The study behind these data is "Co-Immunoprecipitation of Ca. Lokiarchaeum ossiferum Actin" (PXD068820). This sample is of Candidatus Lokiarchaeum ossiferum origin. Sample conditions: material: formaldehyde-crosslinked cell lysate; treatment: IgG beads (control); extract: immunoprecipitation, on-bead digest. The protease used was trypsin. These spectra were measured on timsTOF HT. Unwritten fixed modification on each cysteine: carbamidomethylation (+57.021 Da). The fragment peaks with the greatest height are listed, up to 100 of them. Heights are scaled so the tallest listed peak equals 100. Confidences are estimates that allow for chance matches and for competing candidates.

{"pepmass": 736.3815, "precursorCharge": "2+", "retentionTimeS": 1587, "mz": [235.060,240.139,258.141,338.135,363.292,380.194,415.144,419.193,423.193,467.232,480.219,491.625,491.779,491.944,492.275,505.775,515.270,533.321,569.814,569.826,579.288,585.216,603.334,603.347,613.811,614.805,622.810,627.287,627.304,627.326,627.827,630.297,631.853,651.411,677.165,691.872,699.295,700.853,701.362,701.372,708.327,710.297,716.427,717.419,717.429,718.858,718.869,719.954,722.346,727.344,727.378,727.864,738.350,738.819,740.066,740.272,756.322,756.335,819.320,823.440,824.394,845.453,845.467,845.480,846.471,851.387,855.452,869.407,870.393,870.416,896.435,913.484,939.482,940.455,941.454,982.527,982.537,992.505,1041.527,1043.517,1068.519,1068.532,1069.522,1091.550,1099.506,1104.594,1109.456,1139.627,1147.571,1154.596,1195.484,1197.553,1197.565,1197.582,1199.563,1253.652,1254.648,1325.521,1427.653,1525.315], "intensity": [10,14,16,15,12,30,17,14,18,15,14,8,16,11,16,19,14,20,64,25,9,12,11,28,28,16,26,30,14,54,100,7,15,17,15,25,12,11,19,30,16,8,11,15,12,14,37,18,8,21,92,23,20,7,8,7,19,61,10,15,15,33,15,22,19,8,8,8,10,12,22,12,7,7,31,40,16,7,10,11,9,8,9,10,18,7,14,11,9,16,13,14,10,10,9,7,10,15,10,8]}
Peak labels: 603.347 is y(5); 716.427 is y(6); 845.467 is y(7); 982.527 is y(8); 491.779 is y(8)++; 569.814 is y(10)++; 1253.652 is y(11); 627.326 is y(11)++; 700.853 is y(12)++; 627.287 is b(6); 756.335 is b(7); 869.407 is b(8); 940.455 is b(9); 1068.519 is b(10); 1197.553 is b(11); 727.378 is prec-H2O++; 727.864 is prec-NH3++; 380.194 is internal HEL; 419.193 is internal FDGV; 1069.522 is b(10) 13C; 1254.648 is y(11) 13C
Best hit: AFDGVHELAQEKK [99%]
Mods: none | Explained intensity: 31% | Bond coverage: 10 of 12 | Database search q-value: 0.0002 | Protein's organism: Candidatus Lokiarchaeum | Residues the ladder does not order: G4-V5